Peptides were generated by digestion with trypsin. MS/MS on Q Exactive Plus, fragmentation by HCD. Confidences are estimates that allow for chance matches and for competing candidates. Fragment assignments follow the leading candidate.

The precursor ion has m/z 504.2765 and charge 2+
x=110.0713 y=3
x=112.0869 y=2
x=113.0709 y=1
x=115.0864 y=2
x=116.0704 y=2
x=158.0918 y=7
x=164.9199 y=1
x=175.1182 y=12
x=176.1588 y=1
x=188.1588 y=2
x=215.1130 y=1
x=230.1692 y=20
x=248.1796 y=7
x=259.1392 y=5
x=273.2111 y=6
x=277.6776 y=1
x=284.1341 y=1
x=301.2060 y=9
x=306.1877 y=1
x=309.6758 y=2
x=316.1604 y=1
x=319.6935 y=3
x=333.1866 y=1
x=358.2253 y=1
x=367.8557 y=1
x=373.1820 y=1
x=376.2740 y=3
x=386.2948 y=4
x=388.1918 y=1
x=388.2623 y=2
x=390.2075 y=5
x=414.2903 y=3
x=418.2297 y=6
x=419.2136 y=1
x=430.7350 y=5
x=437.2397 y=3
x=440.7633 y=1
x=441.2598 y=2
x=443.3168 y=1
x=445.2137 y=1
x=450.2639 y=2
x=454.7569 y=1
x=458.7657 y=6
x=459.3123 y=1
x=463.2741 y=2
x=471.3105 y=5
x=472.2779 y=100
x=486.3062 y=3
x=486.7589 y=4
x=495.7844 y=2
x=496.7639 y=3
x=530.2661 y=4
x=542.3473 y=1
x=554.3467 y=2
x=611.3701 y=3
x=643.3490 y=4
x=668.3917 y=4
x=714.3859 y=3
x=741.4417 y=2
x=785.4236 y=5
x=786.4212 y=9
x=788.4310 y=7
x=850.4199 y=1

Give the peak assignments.
175.1182 y1 +R, 333.1866 y3 +GT, 390.2075 y4 +G, 301.2060 b1 +[TMT6plex]-A, 414.2903 b2 +L, 471.3105 b3 +G, 158.0918 y1-NH3, 259.1392 y2-NH3, 316.1604 y3-NH3, 373.1820 y4-NH3, 530.2661 y6-CH4SO, 643.3490 y7-CH4SO, 554.3467 b4-CH4SO, 611.3701 b5-CH4SO, 668.3917 b6-CH4SO, 273.2111 a1, 386.2948 a2, 443.3168 a3, 472.2779 precursor-CH4SO 2+, 112.0869 imm. R-NH3, 230.1692 whole tag

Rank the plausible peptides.
[TMT6plex]-ALGM[Oxidation]GGTR, probability 0.99

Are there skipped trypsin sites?
There are none.

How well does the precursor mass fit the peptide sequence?
That is an error of -4.8 ppm, since the calculated m/z is 504.2789.

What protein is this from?
Deoxynucleotidyltransferase terminal-interacting protein 1 (Dnttip1, Q99LB0), residues 221 to 228.